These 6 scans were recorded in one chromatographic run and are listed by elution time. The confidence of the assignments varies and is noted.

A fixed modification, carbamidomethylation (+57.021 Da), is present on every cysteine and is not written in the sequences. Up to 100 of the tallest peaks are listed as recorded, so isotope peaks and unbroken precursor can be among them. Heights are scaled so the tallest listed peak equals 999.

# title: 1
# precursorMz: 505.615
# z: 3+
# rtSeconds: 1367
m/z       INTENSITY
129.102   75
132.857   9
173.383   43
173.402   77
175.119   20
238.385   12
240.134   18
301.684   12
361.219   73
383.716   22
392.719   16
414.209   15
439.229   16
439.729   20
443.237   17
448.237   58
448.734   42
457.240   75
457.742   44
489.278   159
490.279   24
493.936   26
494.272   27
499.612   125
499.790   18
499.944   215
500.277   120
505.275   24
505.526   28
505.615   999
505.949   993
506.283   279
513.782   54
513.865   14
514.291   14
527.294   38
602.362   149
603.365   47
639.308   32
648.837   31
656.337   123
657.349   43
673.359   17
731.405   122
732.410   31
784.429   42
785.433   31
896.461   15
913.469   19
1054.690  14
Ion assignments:
175.119 → y1 +R
361.219 → y3 +SV
489.278 → y4 +Q
602.362 → y5 +I
301.684 → y5++
731.405 → y6 +E
414.209 → b3 +Q(deam)RQ
527.294 → b4 +L
656.337 → b5 +E
784.429 → b6 +K
392.719 → b6++
913.469 → b7 +E
457.240 → b7++
513.782 → b8++ +I
639.308 → b5-NH3
383.716 → b6-H2O++
448.237 → b7-H2O++
499.612 → precursor-H2O+++
499.944 → precursor-NH3+++
505.615 → precursor+++
448.734 → b7-H2O++ 13C
457.742 → b7++ 13C
490.279 → y4 13C
500.277 → precursor-NH3+++ 13C
505.949 → precursor+++ 13C
506.283 → precursor+++ 13C2
603.365 → y5 13C
732.410 → y6 13C
785.433 → b6 13C
ID: Q(deam)RQLEKEIQSVR
Reliability: about even
Alternative assignments: QRQ(deam)LEKEIQSVR - about even
Measured neutral mass: 1513.823 Da

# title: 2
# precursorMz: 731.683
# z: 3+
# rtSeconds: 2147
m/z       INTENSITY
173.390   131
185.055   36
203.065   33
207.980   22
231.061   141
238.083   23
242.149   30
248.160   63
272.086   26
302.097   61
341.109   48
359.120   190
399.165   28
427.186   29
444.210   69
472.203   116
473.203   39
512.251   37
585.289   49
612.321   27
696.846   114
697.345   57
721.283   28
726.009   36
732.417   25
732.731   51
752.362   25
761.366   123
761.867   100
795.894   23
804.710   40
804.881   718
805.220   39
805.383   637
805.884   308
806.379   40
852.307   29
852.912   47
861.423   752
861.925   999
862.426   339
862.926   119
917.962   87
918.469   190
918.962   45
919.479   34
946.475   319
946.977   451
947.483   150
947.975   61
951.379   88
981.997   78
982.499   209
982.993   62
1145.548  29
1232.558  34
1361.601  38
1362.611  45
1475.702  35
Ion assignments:
248.160 → y2 +TK
696.846 → y11++
761.366 → y12++ +E
804.881 → y13++ +S
861.423 → y14++ +L
917.962 → y15++ +L
946.475 → y16++ +G
981.997 → y17++ +A
231.061 → b2 +DD
302.097 → b3 +A
359.120 → b4 +G
472.203 → b5 +L
585.289 → b6 +L
752.362 → y12-H2O++
852.912 → y14-NH3++
341.109 → b4-H2O
203.065 → a2
444.210 → a5
726.009 → precursor-NH3+++
242.149 → int QL
473.203 → b5 13C
697.345 → y11++ 13C
761.867 → y12++ 13C
805.383 → y13++ 13C
805.884 → y13++ 13C2
806.379 → y13++ 13C3
861.925 → y14++ 13C
862.426 → y14++ 13C2
862.926 → y14++ 13C3
918.469 → y15++ 13C
946.977 → y16++ 13C
947.483 → y16++ 13C2
ID: DDAGLLSECSQLRQ(deam)ELETK
Reliability: about even
Alternative assignments: DDAGLLSECSQ(deam)LRQELETK - about even
Measured neutral mass: 2192.027 Da

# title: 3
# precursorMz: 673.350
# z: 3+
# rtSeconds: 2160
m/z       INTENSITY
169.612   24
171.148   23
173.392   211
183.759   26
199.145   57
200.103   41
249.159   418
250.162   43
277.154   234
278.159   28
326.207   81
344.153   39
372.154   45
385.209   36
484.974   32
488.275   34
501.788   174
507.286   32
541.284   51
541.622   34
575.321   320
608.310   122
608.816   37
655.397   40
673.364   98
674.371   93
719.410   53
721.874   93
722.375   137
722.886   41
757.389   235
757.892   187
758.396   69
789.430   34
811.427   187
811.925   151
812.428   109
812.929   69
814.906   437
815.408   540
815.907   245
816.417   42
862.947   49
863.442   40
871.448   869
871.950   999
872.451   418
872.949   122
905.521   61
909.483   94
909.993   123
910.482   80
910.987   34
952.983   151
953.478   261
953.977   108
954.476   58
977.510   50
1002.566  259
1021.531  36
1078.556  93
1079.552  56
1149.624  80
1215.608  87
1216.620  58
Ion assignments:
1021.531 → y10
1078.556 → y11 +G
1215.608 → y12 +H
608.310 → y12++
721.874 → y15++ +GGI
757.389 → y16++ +A
871.448 → y18++ +IN(deam)
952.983 → y19++ +Y
277.154 → b2 +LY
814.906 → b17++
862.947 → y18-NH3++
249.159 → a2
250.162 → a2 13C
278.159 → b2 13C
608.816 → y12++ 13C
722.375 → y15++ 13C
757.892 → y16++ 13C
758.396 → y16++ 13C2
815.408 → b17++ 13C
815.907 → b17++ 13C2
863.442 → y18-NH3++ 13C
871.950 → y18++ 13C
872.451 → y18++ 13C2
872.949 → y18++ 13C3
953.478 → y19++ 13C
953.977 → y19++ 13C2
954.476 → y19++ 13C3
1079.552 → y11 13C
1216.620 → y12 13C
ID: LYIN(deam)AGGIHGSGLSVTSGWK
Reliability: highly likely
Alternative assignments: none close
Measured neutral mass: 2017.028 Da

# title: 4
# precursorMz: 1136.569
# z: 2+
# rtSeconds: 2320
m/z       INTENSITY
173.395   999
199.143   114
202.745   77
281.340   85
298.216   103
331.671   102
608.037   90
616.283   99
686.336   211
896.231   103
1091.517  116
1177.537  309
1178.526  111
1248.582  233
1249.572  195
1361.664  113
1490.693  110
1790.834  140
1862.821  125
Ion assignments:
1177.537 → y10
1248.582 → y11 +A
1361.664 → y12 +L
1490.693 → y13 +E
1790.834 → y16 +NDA
199.143 → b2 +VV
298.216 → b3 +V
616.283 → y11-NH3++
ID: VVVLANDAELASNVEQ(deam)ESLDR
Reliability: about even
Alternative assignments: VVVLANDAELASN(deam)VEQESLDR - less likely
Measured neutral mass: 2271.123 Da

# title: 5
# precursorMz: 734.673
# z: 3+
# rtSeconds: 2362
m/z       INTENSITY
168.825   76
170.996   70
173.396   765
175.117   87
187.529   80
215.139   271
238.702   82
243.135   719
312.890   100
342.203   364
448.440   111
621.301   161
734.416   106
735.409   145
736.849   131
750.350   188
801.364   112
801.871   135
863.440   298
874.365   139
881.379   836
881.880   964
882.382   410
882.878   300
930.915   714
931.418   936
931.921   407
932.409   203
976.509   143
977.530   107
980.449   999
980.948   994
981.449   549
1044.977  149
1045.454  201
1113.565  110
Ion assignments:
175.117 → y1 +R
621.301 → y5
750.350 → y6 +E
863.440 → y7 +L
976.509 → y8 +L
1113.565 → y9 +H
736.849 → y12++ +DDE
801.364 → y13++ +E
881.379 → y14++ +C
930.915 → y15++ +V
980.449 → y16++ +V
1044.977 → y17++ +E
243.135 → b2 +LE
342.203 → b3 +V
215.139 → a2
801.871 → y13++ 13C
881.880 → y14++ 13C
882.382 → y14++ 13C2
882.878 → y14++ 13C3
931.418 → y15++ 13C
931.921 → y15++ 13C2
980.948 → y16++ 13C
981.449 → y16++ 13C2
ID: LEVVCEDDEHLLELMSDR
Reliability: almost certain
Alternative assignments: none close
Measured neutral mass: 2200.997 Da

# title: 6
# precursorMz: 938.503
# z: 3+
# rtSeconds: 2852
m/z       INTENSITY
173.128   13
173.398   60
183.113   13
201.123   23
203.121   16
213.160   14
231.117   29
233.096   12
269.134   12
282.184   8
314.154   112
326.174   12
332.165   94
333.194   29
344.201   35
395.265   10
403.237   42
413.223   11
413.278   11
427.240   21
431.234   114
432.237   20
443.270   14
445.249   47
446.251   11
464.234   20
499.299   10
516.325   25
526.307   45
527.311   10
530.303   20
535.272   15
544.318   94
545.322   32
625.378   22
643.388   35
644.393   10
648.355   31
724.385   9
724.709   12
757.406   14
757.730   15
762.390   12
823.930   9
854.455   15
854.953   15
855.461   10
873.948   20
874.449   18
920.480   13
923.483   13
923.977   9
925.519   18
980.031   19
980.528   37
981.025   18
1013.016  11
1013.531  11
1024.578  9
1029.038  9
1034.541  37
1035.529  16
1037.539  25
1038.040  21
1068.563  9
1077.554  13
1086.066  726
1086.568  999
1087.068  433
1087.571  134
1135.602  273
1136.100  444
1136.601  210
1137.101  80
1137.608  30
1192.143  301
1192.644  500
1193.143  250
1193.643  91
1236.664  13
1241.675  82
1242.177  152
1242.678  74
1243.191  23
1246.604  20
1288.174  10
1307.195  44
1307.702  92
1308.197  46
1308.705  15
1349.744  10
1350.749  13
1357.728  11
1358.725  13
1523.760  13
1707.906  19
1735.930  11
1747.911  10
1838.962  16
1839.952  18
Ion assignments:
333.194 → y2 +WK
464.234 → y3 +M
535.272 → y4 +A
648.355 → y5 +L
1034.541 → y9
873.948 → y16++
923.483 → y17++ +V
980.031 → y18++ +L
1037.539 → y19++ +D
1086.066 → y20++ +P
1135.602 → y21++ +V
1192.143 → y22++ +I
1241.675 → y23++ +V
1307.195 → y24++ +M
1357.728 → y25++ +T
201.123 → b2 +VT
332.165 → b3 +M
431.234 → b4 +V
544.318 → b5 +I
643.388 → b6 +V
1077.554 → y20-NH3++
183.113 → b2-H2O
314.154 → b3-H2O
413.223 → b4-H2O
526.307 → b5-H2O
625.378 → b6-H2O
173.128 → a2
403.237 → a4
516.325 → a5
203.121 → int MV-CO
213.160 → int VI
231.117 → int MV
233.096 → int TM
326.174 → int PDL
344.201 → int MVI
443.270 → int MVIV
445.249 → int TMVI
432.237 → b4 13C
446.251 → int TMVI 13C
527.311 → b5-H2O 13C
545.322 → b5 13C
644.393 → b6 13C
874.449 → y16++ 13C
923.977 → y17++ 13C
980.528 → y18++ 13C
981.025 → y18++ 13C2
1038.040 → y19++ 13C
1086.568 → y20++ 13C
1087.068 → y20++ 13C2
1087.571 → y20++ 13C3
1136.100 → y21++ 13C
1136.601 → y21++ 13C2
1137.101 → y21++ 13C3
1192.644 → y22++ 13C
1193.143 → y22++ 13C2
1193.643 → y22++ 13C3
1242.177 → y23++ 13C
1242.678 → y23++ 13C2
1307.702 → y24++ 13C
1308.197 → y24++ 13C2
1308.705 → y24++ 13C3
ID: VTMVIVPDLVTAATRPDGTIDLAMWK
Reliability: almost certain
Alternative assignments: none close
Measured neutral mass: 2812.487 Da

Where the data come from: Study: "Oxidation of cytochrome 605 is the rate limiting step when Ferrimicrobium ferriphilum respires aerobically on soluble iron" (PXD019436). Sample: Ferrimicrobium acidiphilum DSM 19497. The study asks which respiratory proteins let the acidophilic actinobacterium Ferrimicrobium acidiphilum oxidise extracellular ferrous iron, combining in situ absorbance kinetics on intact cells with genomic and proteomic analysis. For the proteome, a single cell pellet was digested and fractionated offline into 12 fractions, each analysed by LC-MS/MS. Digestion enzyme: trypsin. Tandem mass spectra were obtained on Orbitrap Fusion by means of HCD fragmentation.